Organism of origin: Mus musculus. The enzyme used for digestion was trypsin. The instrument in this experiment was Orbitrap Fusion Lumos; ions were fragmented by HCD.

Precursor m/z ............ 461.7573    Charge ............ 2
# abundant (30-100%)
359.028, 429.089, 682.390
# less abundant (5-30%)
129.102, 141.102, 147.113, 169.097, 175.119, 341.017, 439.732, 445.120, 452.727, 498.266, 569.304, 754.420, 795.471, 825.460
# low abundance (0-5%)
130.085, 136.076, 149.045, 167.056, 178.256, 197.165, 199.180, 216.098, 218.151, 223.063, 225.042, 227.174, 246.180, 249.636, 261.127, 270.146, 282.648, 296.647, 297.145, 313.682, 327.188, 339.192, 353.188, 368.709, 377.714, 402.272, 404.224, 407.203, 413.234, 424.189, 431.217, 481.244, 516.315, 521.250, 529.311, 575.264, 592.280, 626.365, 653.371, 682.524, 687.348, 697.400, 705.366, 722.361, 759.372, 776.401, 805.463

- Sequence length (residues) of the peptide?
  The peptide is 9 residues long.

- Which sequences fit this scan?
  PATHNALAK, firm, 99%

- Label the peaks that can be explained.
    129.102 y1-H2O
  130.085 y1-NH3
  141.102 a2
  147.113 y1
  169.097 b2
  218.151 y2
  261.127 b5(2+)
  270.146 b3
  296.647 b6(2+)
  327.188 y6(2+)
  353.188 b7(2+)
  368.709 y7-H2O(2+)
  377.714 y7(2+)
  402.272 y4
  404.224 y8-H2O(2+)
  407.203 b4
  413.234 y8(2+)
  516.315 y5
  521.250 b5
  575.264 b6-NH3
  592.280 b6
  653.371 y6
  687.348 b7-H2O
  705.366 b7
  754.420 y7
  759.372 b8-NH3
  776.401 b8
  825.460 y8